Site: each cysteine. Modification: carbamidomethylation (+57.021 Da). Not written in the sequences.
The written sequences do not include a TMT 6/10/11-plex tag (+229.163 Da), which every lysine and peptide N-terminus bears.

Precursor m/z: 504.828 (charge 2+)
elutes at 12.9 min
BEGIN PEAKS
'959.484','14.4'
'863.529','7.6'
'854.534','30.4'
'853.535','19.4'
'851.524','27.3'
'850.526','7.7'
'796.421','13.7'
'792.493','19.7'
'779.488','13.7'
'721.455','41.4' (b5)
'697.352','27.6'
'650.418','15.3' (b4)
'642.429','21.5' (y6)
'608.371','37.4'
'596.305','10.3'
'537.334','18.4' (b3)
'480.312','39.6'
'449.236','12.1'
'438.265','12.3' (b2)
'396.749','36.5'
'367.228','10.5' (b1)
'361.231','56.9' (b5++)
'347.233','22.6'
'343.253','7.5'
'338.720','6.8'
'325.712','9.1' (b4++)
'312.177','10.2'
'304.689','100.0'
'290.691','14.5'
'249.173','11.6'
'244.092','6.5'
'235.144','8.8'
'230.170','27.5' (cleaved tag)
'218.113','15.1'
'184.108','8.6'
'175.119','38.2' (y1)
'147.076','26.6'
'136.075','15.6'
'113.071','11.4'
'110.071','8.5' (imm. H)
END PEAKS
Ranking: {"HAVLALR": "98%"}
Chemical formula: C43[13C]4H82N13[15N]O10
Calculated monoisotopic mass: 1007.6443 Da
Protein: Putative short-chain protein (CTHT_0010790, G0S0P8)
Location: 132-138
Neutral mass: 1007.641 Da

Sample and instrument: Sample from Thermochaetoides thermophila. Protein digestion was performed with trypsin. Spectra from Q Exactive Plus, fragmentation method HCD.